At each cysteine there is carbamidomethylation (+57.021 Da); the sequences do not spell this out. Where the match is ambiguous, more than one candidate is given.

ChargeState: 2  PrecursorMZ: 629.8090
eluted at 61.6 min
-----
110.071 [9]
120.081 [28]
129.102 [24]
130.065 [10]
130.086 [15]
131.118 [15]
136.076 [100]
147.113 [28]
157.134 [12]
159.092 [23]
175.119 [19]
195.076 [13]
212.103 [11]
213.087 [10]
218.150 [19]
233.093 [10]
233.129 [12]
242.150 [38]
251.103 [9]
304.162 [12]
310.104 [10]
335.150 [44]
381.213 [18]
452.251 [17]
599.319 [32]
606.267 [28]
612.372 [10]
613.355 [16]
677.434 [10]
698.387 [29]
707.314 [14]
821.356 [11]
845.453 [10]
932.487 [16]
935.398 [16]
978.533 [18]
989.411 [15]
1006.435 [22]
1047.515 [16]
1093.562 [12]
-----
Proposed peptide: NPDSFVFAYAK
Estimated confidence: 99%
Molecular formula: C60H83N13O17
Explained intensity: 51%
Order taken from the database: N1-P2
Peak labels:
-----
110.071 [9] ?
120.081 [28] Imm-F
129.102 [24] y1-H2O
130.065 [10] ?
130.086 [15] y1-NH3
131.118 [15] ?
136.076 [100] Imm-Y
147.113 [28] y1
157.134 [12] ?
159.092 [23] ?
175.119 [19] ?
195.076 [13] b2-NH3
212.103 [11] b2
213.087 [10] internal-PD
218.150 [19] y2
233.093 [10] ?
233.129 [12] ?
242.150 [38] ?
251.103 [9] ?
304.162 [12] ?
310.104 [10] b3-NH3
335.150 [44] ?
381.213 [18] y3
452.251 [17] y4
599.319 [32] y5
606.267 [28] ?
612.372 [10] ?
613.355 [16] ?
677.434 [10] ?
698.387 [29] y6
707.314 [14] ?
821.356 [11] ?
845.453 [10] y7
932.487 [16] y8
935.398 [16] ?
978.533 [18] ?
989.411 [15] ?
1006.435 [22] ?
1047.515 [16] y9
1093.562 [12] ?
-----

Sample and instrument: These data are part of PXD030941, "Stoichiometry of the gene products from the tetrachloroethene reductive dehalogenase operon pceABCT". Sample from Dehalobacter restrictus. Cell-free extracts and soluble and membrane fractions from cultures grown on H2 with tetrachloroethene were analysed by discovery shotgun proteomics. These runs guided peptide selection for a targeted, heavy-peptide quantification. Sonication lysis, ultracentrifugation into soluble and membrane fractions, RapiGest, reduction/alkylation, Trypsin/LysC digestion, C18 stage tip; nanoLC C18 150 min gradient on Orbitrap Exploris 480, DDA top10 HCD. Enzyme: trypsin. Which instrument and fragmentation? Orbitrap Exploris 480 and HCD.